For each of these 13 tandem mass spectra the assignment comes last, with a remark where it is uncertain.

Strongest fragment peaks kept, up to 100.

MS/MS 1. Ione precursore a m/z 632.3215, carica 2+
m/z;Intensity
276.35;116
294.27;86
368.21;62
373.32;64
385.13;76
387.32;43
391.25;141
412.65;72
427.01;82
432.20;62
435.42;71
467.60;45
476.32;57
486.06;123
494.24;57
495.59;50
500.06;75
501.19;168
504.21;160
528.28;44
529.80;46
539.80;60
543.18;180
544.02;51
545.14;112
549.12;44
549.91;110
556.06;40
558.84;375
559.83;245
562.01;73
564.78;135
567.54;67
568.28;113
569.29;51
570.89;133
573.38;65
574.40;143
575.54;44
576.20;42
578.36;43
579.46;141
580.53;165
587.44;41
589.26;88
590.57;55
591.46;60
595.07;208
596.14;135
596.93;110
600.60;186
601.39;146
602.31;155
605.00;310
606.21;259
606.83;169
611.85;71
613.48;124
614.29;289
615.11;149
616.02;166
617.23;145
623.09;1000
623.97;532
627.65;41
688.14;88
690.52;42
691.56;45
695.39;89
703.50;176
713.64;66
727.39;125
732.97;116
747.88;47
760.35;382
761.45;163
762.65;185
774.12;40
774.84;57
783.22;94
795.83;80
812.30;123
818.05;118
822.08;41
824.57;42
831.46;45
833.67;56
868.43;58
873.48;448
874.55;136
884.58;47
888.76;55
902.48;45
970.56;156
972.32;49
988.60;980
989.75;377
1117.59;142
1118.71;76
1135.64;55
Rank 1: FKDLGEE(me)HFK, probability 85% / FKDLGE(me)EHFK, probability 5%
Formula: C59H86N14O17; Stretches of unproven order: E7-H8
Annotation, taking the likeliest candidate:
m/z 294.27: y2+ +FK
m/z 574.40: y4+ +E(me)H
m/z 703.50: y5+ +E
m/z 760.35: y6+ +G
m/z 873.48: y7+ +L
m/z 988.60: y8+ +D
m/z 558.84: y9++ +K
m/z 276.35: b2+ +FK
m/z 391.25: b3+ +D
m/z 504.21: b4+ +L
m/z 690.52: b6+ +GE
m/z 970.56: b8+ +E(me)H
m/z 1117.59: b9+ +F
m/z 373.32: b3-H2O+
m/z 476.32: a4+
m/z 623.09: parent-H2O++
m/z 575.54: y4+ M+1
m/z 761.45: y6+ M+1
m/z 874.55: y7+ M+1
m/z 989.75: y8+ M+1
m/z 1118.71: b9+ M+1

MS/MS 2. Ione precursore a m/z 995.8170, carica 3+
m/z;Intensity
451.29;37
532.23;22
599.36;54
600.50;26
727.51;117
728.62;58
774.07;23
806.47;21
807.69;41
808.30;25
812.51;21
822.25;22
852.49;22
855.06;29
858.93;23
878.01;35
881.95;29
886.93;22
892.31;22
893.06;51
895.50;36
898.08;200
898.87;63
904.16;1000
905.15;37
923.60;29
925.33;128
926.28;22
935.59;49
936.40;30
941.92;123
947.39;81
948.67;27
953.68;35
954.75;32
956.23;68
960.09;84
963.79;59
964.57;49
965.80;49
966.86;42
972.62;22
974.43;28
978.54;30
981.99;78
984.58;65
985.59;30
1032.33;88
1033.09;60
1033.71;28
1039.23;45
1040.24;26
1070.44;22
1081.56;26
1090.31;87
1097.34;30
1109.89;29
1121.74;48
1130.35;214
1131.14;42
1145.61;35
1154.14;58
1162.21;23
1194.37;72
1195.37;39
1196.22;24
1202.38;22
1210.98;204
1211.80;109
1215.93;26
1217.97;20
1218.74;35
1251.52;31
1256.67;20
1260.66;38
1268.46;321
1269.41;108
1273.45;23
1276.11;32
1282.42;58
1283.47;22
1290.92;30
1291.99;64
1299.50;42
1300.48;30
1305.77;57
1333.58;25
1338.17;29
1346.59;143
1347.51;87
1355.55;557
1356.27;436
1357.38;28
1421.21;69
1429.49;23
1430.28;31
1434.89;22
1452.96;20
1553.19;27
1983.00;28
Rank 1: unknown

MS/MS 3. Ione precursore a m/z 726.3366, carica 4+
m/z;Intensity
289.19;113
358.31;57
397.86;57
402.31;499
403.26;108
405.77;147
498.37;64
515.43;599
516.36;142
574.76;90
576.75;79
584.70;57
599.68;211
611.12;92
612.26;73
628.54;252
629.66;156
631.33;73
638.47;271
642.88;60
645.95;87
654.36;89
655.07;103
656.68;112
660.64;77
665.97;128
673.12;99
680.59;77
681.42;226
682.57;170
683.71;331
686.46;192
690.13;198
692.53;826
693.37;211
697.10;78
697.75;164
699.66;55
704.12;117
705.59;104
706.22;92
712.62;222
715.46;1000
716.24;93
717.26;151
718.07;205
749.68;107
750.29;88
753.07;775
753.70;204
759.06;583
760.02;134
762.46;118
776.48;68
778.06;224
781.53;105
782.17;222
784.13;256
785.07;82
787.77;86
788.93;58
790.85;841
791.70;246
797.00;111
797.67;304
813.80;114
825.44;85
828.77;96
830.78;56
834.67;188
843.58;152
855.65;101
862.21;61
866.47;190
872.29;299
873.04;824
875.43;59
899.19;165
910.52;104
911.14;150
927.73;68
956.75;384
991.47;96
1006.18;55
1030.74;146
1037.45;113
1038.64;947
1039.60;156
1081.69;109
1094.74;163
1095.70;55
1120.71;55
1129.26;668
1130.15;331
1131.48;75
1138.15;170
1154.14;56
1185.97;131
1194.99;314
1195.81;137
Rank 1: no peptide assigned

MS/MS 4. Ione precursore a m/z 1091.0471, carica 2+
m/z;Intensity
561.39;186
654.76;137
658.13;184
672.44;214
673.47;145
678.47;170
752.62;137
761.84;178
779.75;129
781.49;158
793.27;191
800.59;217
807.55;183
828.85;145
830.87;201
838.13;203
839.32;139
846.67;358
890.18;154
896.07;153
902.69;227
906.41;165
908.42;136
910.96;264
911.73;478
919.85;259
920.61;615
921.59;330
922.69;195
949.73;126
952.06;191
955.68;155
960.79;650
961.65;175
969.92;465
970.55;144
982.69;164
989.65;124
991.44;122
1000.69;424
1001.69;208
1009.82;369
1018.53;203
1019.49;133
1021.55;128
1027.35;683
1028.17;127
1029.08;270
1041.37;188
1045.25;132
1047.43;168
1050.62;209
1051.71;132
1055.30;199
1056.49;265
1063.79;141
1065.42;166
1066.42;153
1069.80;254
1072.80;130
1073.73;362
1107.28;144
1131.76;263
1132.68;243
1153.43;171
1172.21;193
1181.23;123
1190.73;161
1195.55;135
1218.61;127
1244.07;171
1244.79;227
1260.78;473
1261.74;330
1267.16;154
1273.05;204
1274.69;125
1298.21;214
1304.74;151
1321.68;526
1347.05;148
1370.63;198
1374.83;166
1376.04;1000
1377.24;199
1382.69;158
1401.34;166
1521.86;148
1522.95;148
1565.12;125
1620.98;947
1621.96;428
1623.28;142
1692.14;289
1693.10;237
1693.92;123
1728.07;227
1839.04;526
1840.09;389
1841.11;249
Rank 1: no reliable match

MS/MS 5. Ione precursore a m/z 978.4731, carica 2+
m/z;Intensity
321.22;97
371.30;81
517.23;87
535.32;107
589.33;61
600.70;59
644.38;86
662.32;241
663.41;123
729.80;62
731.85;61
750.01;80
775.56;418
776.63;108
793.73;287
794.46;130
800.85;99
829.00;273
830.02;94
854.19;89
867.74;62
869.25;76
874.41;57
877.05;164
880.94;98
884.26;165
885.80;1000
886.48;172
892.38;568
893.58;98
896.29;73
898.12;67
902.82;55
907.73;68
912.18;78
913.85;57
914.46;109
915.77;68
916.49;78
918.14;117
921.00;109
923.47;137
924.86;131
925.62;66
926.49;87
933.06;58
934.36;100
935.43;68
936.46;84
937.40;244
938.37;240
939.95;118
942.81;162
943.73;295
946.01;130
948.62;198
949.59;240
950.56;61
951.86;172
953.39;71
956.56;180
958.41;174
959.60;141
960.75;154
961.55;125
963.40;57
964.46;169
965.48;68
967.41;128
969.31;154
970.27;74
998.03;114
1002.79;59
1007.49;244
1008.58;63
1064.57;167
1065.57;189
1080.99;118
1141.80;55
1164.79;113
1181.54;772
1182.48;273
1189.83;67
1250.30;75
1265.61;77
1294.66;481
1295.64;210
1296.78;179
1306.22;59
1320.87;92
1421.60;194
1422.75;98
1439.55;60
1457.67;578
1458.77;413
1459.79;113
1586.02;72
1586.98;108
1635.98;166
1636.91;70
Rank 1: ADLAKYIC(pam)DNQDTISSK, probability 90%
Formula: C82H134N22O31S; Stretches of unproven order: A1-D2, N10-D12, T13-I14, S15-K17
Annotation:
m/z 321.22: y3+ +SSK
m/z 535.32: y5+ +TI
m/z 892.38: y8+ +NQD
m/z 1007.49: y9+ +D
m/z 1181.54: y10+ +C(pam)
m/z 1294.66: y11+ +I
m/z 1457.67: y12+ +Y
m/z 793.73: y13++ +K
m/z 829.00: y14++ +A
m/z 885.80: y15++ +L
m/z 371.30: b4+
m/z 662.32: b6+ +KY
m/z 775.56: b7+ +I
m/z 949.59: b8+ +C(pam)
m/z 1064.57: b9+ +D
m/z 1421.60: b12+ +NQD
m/z 1635.98: b14+ +TI
m/z 517.23: y5-H2O+
m/z 874.41: y8-H2O+
m/z 1439.55: y12-H2O+
m/z 644.38: b6-H2O+
m/z 969.31: parent-H2O++
m/z 663.41: b6+ M+1
m/z 776.63: b7+ M+1
m/z 893.58: y8+ M+1
m/z 950.56: b8+ M+1
m/z 1008.58: y9+ M+1
m/z 1182.48: y10+ M+1
m/z 1295.64: y11+ M+1
m/z 1422.75: b12+ M+1
m/z 1458.77: y12+ M+1
m/z 1636.91: b14+ M+1

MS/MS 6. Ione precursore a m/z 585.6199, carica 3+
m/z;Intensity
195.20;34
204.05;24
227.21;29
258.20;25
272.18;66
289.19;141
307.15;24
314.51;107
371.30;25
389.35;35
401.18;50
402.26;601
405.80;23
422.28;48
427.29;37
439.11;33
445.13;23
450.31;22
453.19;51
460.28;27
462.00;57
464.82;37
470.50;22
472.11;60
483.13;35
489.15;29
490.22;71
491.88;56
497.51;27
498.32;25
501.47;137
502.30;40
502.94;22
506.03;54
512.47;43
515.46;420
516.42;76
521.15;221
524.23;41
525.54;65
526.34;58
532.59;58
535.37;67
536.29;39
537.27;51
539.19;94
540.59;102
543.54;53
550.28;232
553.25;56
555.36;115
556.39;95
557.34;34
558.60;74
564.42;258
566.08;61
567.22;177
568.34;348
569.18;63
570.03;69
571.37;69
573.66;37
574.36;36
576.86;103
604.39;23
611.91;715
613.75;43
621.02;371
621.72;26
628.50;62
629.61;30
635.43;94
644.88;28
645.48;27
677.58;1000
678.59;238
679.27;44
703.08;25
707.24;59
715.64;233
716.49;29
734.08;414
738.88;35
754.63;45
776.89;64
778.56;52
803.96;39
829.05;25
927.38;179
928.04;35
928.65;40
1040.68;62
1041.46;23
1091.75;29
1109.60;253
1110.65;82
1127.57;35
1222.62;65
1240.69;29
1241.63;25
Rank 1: unidentified

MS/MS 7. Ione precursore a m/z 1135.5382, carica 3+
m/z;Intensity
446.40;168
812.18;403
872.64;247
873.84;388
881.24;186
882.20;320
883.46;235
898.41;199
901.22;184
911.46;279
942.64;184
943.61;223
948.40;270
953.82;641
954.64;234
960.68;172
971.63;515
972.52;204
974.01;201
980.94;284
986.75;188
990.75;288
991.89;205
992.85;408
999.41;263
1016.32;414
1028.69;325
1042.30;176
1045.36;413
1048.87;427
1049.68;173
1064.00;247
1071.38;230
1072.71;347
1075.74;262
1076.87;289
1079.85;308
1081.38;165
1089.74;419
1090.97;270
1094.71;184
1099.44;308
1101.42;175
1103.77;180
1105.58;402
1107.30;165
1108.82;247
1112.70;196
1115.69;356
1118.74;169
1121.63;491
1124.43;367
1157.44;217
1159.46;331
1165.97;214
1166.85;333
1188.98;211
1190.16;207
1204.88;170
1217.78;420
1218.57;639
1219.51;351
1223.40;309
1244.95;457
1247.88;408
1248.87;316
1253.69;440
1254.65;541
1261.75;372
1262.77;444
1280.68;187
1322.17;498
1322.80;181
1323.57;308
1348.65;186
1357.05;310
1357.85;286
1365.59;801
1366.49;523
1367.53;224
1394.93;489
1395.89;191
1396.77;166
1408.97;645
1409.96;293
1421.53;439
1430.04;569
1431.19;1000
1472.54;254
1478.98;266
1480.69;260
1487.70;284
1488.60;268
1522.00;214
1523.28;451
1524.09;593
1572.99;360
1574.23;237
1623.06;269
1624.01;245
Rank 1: TC(cam)VADESHAGC(cam)EKSLHTLFGDELC(pam)KVASLR, probability 65% / anything else, probability 35%
Annotation:
m/z 446.40: y4+
m/z 960.68: y8+
m/z 1089.74: y9+ +E
m/z 1204.88: y10+ +D
m/z 1261.75: y11+ +G
m/z 1408.97: y12+ +F
m/z 1522.00: y13+ +L
m/z 1623.06: y14+ +T
m/z 980.94: y17++ +SLH
m/z 1217.78: y21++
m/z 1365.59: y24++ +SHA
m/z 1430.04: y25++ +E
m/z 953.82: y25+++
m/z 1487.70: y26++ +D
m/z 1048.87: y28+++ +VA
m/z 971.63: b9+
m/z 1028.69: b10+ +G
m/z 999.41: b18++
m/z 1072.71: b19++ +F
m/z 1101.42: b20++ +G
m/z 1223.40: b22++ +DE
m/z 942.64: b17++ or y8-H2O+
m/z 943.61: a9+ or y8-NH3+
m/z 972.52: b9+ M+1
m/z 1409.96: y12+ M+1
m/z 1624.01: y14+ M+1

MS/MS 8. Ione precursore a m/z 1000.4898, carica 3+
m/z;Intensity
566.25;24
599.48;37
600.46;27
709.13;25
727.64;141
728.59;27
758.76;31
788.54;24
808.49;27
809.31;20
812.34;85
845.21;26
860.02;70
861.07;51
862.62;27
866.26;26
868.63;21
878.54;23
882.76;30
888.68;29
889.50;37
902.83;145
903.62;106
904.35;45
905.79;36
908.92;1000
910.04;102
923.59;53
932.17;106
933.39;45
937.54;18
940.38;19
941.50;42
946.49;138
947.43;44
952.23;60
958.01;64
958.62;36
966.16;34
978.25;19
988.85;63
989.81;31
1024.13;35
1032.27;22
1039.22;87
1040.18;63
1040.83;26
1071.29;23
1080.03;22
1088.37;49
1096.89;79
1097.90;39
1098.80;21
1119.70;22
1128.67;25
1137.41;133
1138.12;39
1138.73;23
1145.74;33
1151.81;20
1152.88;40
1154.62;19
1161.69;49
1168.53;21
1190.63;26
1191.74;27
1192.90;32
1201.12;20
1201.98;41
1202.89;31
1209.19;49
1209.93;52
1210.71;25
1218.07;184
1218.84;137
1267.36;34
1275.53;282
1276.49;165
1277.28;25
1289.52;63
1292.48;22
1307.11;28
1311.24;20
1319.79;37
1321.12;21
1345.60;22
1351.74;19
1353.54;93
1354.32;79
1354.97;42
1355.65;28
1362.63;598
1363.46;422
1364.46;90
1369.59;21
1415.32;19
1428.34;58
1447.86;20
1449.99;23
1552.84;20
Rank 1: unassigned

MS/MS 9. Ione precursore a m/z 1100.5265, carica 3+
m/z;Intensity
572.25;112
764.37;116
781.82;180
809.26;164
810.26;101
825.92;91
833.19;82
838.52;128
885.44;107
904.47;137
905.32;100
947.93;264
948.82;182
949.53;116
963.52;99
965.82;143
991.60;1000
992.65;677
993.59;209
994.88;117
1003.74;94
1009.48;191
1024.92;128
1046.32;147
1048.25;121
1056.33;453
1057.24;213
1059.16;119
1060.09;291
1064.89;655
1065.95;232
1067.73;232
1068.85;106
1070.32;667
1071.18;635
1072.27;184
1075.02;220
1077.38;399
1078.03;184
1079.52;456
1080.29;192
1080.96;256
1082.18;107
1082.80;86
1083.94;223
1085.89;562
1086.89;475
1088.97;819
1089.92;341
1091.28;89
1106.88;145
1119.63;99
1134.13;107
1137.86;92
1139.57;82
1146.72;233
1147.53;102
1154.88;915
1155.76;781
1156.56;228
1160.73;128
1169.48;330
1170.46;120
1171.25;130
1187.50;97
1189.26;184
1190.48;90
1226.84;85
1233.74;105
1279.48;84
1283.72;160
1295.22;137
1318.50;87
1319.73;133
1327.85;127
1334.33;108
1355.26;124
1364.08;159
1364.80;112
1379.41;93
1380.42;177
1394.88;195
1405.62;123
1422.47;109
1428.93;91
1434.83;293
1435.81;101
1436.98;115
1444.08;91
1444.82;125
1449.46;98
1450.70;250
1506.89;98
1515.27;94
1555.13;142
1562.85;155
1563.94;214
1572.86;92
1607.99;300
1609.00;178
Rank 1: VGTRC(cam)C(cam)TKPESERMPC(cam)TE(me)DYLSLILNR, probability 55% / VGTRC(cam)C(cam)TKPESER(me)MPC(cam)TEDYLSLILNR, probability 10% / VGTRC(cam)C(cam)TKPESERMPC(cam)TED(me)YLSLILNR, probability 10% / anything else, probability 25%
Annotation, taking the likeliest candidate:
m/z 991.60: y8+
m/z 947.93: y15++
m/z 1056.33: y17++ +SE
m/z 1169.48: y19++ +PE
m/z 1283.72: y21++ +TK
m/z 963.52: b8+
m/z 1405.62: b12+
m/z 1154.88: b19++
m/z 992.65: y8+ M+1

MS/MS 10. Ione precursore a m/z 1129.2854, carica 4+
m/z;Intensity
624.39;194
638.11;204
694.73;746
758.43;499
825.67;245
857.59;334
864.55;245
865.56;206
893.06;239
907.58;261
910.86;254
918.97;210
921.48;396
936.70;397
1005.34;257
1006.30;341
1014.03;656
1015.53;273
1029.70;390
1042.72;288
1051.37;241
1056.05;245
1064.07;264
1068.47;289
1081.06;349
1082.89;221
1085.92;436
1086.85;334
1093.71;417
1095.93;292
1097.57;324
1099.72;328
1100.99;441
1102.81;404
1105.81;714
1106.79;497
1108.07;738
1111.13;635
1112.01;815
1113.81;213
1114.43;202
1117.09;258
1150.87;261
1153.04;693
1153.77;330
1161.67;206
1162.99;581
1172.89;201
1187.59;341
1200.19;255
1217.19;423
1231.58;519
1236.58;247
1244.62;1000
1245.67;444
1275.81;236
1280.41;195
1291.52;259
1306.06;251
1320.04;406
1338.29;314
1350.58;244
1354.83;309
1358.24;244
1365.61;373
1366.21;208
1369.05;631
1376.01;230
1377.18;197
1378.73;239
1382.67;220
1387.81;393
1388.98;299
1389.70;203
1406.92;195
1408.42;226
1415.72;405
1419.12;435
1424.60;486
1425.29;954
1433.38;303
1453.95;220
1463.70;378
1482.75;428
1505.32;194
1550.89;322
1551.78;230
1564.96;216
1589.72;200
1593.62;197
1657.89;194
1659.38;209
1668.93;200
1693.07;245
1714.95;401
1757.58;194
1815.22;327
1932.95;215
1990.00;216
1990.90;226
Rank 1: unassigned

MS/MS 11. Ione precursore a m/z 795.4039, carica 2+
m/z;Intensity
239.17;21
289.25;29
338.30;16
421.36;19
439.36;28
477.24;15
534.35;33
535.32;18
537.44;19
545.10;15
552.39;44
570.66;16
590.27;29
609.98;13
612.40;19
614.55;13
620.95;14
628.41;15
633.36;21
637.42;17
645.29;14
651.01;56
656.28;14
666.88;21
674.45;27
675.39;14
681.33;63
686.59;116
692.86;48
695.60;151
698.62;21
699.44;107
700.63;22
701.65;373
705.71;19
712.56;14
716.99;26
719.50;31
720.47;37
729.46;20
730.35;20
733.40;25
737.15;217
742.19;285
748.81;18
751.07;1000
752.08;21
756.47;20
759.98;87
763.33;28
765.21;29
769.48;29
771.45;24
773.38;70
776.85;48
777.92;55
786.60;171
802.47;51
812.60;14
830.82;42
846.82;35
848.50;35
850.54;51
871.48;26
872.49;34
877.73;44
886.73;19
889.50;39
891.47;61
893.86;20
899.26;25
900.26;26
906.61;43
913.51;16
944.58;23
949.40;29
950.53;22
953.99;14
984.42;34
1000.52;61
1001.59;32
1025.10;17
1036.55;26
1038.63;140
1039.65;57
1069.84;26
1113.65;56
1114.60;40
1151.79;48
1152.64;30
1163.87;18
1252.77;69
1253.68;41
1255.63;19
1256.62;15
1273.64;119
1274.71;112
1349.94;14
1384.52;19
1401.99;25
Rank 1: SLHTLFGDELC(cam)KVA, probability 99%
Formula: C70H112N18O22S; Stretches of unproven order: S1-L2
Annotation:
m/z 590.27: y5+
m/z 719.50: y6+ +E
m/z 891.47: y8+ +GD
m/z 1038.63: y9+ +F
m/z 1252.77: y11+ +TL
m/z 695.60: y12++ +H
m/z 439.36: b4+
m/z 552.39: b5+ +L
m/z 699.44: b6+ +F
m/z 756.47: b7+ +G
m/z 871.48: b8+ +D
m/z 1000.52: b9+ +E
m/z 1113.65: b10+ +L
m/z 1273.64: b11+ +C(cam)
m/z 701.65: b12++ +K
m/z 751.07: b13++ +V
m/z 686.59: y12-H2O++
m/z 534.35: b5-H2O+
m/z 681.33: b6-H2O+
m/z 786.60: parent-H2O++
m/z 700.63: b6+ M+1
m/z 1001.59: b9+ M+1
m/z 1039.65: y9+ M+1
m/z 1114.60: b10+ M+1
m/z 1253.68: y11+ M+1
m/z 1274.71: b11+ M+1

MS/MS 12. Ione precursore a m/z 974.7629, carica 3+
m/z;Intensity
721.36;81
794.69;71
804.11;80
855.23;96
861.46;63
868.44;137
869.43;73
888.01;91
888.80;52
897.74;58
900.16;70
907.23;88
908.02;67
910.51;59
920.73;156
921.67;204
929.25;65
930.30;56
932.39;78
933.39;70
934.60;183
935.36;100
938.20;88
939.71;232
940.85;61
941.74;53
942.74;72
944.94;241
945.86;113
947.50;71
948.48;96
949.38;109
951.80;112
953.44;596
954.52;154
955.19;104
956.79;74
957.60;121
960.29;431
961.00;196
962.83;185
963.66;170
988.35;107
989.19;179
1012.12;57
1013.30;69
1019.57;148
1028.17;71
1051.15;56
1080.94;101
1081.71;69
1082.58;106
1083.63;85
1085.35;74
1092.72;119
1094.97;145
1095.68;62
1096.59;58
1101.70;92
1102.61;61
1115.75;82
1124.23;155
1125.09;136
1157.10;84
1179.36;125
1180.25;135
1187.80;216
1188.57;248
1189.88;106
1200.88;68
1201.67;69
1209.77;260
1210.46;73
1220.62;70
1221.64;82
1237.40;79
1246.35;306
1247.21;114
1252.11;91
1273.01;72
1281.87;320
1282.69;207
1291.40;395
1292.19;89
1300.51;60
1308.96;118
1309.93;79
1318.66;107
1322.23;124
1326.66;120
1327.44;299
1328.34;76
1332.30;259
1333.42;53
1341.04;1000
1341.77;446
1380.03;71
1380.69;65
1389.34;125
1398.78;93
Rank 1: TC(cam)VADESHAGC(cam)EK(cm)SLHTLFGDELC(cam)K, probability 40% / anything else, probability 60%
Annotation:
m/z 721.36: y6+
m/z 868.44: y7+ +F
m/z 1082.58: y9+ +TL
m/z 1012.12: y17++
m/z 1124.23: y19++ +SH
m/z 1246.35: y21++ +DE
m/z 1281.87: y22++ +A
m/z 1101.70: b19++
m/z 1187.80: b21++ +GD
m/z 1252.11: b22++ +E
m/z 953.44: b9-H2O+
m/z 1188.57: y20++ or b11+
m/z 869.43: y7+ M+1
m/z 954.52: b9-H2O+ M+1
m/z 1083.63: y9+ M+1

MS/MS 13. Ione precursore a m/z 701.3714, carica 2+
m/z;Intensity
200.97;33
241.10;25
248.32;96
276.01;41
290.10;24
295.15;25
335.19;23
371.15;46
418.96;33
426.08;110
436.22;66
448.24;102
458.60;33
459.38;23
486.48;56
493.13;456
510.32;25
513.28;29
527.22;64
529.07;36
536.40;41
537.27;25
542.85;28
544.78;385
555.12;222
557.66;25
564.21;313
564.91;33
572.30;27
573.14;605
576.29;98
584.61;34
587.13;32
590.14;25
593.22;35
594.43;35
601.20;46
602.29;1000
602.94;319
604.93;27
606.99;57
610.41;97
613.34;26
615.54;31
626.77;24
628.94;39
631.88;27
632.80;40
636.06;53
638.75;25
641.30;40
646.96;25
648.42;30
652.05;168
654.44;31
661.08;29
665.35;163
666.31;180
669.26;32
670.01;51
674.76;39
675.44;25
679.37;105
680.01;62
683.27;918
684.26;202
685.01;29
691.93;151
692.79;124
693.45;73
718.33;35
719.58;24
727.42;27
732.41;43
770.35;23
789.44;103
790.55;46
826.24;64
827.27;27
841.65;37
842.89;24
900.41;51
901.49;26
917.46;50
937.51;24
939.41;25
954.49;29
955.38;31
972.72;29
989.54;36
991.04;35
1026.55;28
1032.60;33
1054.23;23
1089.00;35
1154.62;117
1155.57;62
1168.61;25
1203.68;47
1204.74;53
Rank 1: VVN(deam)GNQNVKAETK, probability 95%
Formula: C58H100N18O22; Stretches of unproven order: A10-E11, T12-K13
Annotation:
m/z 248.32: y2+ +TK
m/z 448.24: y4+ +AE
m/z 576.29: y5+ +K
m/z 675.44: y6+ +V
m/z 789.44: y7+ +N
m/z 917.46: y8+ +Q
m/z 544.78: y10++ +GN
m/z 1203.68: y11+ +N(deam)
m/z 602.29: y11++
m/z 652.05: y12++ +V
m/z 371.15: b4+
m/z 613.34: b6+ +NQ
m/z 727.42: b7+ +N
m/z 954.49: b9+ +VK
m/z 1154.62: b11+ +AE
m/z 937.51: b9-NH3+
m/z 790.55: y7+ M+1
m/z 1155.57: b11+ M+1

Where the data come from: organism=Staphylococcus aureus. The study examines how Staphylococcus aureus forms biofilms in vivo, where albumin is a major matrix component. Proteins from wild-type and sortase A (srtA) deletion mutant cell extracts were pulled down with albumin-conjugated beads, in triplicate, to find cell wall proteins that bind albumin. Conditions of this sample: genotype: srtA deletion; treatment: albumin bait; extract: albumin pull-down. Proteins were subjected to digestion with trypsin. Instrument = LTQ Orbitrap Elite; fragmentation = CID. MS2 resolution: low (0.5 m/z tolerance).